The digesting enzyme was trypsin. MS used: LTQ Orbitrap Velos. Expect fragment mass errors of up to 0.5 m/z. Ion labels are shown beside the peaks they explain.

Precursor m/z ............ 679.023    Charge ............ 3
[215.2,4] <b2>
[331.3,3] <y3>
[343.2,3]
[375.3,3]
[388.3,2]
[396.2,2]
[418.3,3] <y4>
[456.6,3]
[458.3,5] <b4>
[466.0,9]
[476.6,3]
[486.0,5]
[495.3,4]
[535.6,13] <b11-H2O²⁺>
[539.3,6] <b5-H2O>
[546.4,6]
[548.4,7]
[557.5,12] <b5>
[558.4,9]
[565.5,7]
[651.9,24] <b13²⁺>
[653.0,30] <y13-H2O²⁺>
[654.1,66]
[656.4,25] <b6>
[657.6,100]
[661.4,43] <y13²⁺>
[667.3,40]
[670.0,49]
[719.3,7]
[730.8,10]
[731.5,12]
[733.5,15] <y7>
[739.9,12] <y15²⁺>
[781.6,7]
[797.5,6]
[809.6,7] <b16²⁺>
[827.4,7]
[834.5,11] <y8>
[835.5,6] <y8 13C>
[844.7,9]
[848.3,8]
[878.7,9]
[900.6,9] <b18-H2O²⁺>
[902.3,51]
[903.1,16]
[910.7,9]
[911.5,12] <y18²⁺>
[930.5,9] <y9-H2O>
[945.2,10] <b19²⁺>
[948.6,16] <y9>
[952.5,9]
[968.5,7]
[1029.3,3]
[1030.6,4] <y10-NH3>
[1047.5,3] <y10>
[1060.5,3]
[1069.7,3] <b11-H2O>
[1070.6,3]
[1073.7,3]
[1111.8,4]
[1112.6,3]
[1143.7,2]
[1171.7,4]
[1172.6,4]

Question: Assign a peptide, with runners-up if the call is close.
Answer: TINEVVGSTSVNTLDSSIAK
ID confidence: secure

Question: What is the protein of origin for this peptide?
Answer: DEAD-box ATP-dependent RNA helicase 21 (RH21, P93008), residues 4 to 23.

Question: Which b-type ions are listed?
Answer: b2, b4, b5, b6, b13, b16 and b19.